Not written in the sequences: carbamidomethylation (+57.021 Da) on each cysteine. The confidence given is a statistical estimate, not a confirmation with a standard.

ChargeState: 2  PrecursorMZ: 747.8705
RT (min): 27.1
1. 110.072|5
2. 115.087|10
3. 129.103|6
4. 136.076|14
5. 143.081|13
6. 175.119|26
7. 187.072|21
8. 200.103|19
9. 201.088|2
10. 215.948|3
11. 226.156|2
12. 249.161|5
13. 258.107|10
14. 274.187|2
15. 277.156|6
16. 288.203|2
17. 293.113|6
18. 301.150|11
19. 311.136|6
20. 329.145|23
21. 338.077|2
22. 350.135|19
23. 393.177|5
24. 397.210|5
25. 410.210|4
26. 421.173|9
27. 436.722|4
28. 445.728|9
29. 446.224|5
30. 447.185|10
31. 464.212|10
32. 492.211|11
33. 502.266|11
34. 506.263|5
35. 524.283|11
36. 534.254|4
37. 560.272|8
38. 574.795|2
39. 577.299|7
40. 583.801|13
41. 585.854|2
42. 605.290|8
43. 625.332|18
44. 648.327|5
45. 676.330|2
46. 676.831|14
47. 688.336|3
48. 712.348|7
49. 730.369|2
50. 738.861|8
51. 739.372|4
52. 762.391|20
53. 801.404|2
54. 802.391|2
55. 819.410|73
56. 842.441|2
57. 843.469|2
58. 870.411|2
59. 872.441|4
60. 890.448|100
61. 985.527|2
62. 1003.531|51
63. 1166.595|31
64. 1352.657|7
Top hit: AAGEYLAGHTSYVR
How sure: 99%
Modified residues: none; Elemental formula: C66H99N19O21; Theoretical neutral mass: 1493.7263 Da; Intensity explained: 90%; Bond coverage: 12 of 13; Protein match: Aldehyde dehydrogenase (FRAAL6022, Q0RD28); Protein positions: 125-138; Taxon: Frankia alni; Precursor neutral mass: 1493.726 Da
Labelled peaks:
110.072: immonium H
115.087: a2+
136.076: immonium Y
143.081: b2+
175.119: y1+
187.072: GE internal
200.103: b3+
249.161: YL-CO internal
258.107: AGE internal
274.187: y2+
277.156: YL internal
293.113: EY internal
301.150: a4+
311.136: b4-H2O+
329.145: b4+
350.135: GEY internal
410.210: y7++
421.173: AGEY internal
436.722: y8-H2O++
445.728: y8++
464.212: a5+
492.211: b5+
502.266: y9++
524.283: y4+
574.795: y10-H2O++
577.299: a6+
583.801: y10++
605.290: b6+
625.332: y5+
648.327: y11++
676.330: b7+
676.831: y12++
712.348: y13++
738.861: prec-H2O++
762.391: y6+
801.404: y7-H2O+
802.391: y7-NH3+
819.410: y7+
870.411: b9+
872.441: y8-H2O+
890.448: y8+
985.527: y9-H2O+
1003.531: y9+
1166.595: y10+
1352.657: y12+

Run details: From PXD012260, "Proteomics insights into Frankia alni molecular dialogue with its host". In terms of species, the sample is from Frankia alni ACN14a. Sample details: strain: ACN14a. Digestion: trypsin. Mass spectrometer: Q Exactive.